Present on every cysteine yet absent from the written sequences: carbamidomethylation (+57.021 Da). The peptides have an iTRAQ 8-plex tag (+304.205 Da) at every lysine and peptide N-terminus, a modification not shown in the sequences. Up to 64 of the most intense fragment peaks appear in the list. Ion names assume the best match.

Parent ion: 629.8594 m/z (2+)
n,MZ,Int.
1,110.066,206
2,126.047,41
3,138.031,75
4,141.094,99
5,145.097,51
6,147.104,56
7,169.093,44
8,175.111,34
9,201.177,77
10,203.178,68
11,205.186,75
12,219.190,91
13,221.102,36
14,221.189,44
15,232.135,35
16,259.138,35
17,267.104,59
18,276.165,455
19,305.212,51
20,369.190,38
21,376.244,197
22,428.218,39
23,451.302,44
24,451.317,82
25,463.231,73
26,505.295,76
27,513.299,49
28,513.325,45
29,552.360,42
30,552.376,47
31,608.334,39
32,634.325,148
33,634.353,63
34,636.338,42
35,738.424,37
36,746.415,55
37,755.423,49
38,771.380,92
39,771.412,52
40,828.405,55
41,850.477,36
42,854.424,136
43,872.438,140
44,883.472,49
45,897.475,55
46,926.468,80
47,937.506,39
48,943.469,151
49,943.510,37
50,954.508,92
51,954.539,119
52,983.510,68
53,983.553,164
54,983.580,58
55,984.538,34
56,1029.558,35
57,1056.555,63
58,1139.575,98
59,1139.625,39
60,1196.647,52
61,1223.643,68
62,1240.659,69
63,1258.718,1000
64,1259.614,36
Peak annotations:
y2 276.165
y6 746.415
y7 883.472
b1 376.244
b2 513.299
b4 755.423
b6 983.553
y2-NH3 259.138
whole tag 305.212
Peptide matches:
1. AHIEIDTR (0.98)
PTMs: only the fixed ones
Calculated monoisotopic mass: 1257.6984 Da
Error: +4.6 ppm
Matched intensity: 19%
Cleavages seen: 4 of 7
Measured neutral mass: 1257.704 Da

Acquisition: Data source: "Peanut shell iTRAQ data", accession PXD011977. The sample was sourced from Arachis hypogaea. Sample details: run type: fraction series; material: shell; extract: high-pH reversed-phase peptide fraction; itraq channels: mixed treatment conditions. The proteins underwent trypsin digestion. Instrument of acquisition: TripleTOF 5600.